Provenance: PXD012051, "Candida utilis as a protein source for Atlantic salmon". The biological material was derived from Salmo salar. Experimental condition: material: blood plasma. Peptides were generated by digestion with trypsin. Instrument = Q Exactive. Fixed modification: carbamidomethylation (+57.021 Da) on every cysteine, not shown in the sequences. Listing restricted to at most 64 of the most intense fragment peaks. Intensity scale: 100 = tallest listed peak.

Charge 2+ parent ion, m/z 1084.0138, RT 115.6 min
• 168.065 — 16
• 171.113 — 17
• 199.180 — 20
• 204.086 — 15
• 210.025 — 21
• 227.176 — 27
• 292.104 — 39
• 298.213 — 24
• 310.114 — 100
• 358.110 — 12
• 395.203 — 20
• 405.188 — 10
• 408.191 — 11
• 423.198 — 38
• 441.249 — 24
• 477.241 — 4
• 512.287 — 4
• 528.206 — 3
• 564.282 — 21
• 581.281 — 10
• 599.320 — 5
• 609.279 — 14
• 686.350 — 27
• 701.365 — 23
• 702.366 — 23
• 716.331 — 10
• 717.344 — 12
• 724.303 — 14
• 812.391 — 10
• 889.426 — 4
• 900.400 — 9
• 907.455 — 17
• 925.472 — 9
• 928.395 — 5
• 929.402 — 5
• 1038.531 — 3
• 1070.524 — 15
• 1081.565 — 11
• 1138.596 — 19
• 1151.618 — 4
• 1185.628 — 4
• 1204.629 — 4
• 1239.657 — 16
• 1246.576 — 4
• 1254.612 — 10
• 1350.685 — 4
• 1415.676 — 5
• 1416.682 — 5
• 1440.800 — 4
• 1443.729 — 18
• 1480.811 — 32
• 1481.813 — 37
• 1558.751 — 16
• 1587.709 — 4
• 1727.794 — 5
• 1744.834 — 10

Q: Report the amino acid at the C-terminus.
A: Lysine, symbol K.

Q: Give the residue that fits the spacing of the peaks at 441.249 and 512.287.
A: A residue mass of 71.037, that of alanine (A), matches the observed gap of 71.038.

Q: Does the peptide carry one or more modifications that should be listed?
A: Yes, the peptide is modified: deamidation on N6.

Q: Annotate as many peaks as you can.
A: 292.10 (b3-H2O), 310.11 (b3), 395.20 (a4), 405.19 (b4-H2O), 423.20 (b4), 441.25 (y3), 512.29 (y4), 581.28 (a5), 599.32 (y5), 609.28 (b5), 686.35 (y6), 724.30 (b6), 900.40 (a8), 928.40 (b8), 929.40 (b8 M+1), 1081.57 (y10), 1138.60 (y11), 1443.73 (y14), 1558.75 (y15), 1727.79 (y16-NH3), 1744.83 (y16)

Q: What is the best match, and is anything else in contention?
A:
1) GDHLWN[Deamidated]GFTGPAQVSSAFFK	near certain

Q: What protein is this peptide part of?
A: Hemopexin (hpxb, A0A1S3MVQ2), residues 69 to 88.

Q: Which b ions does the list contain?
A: b3, b4, b5, b6 and b8.

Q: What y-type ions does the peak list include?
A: y3, y4, y5, y6, y10, y11, y14, y15 and y16.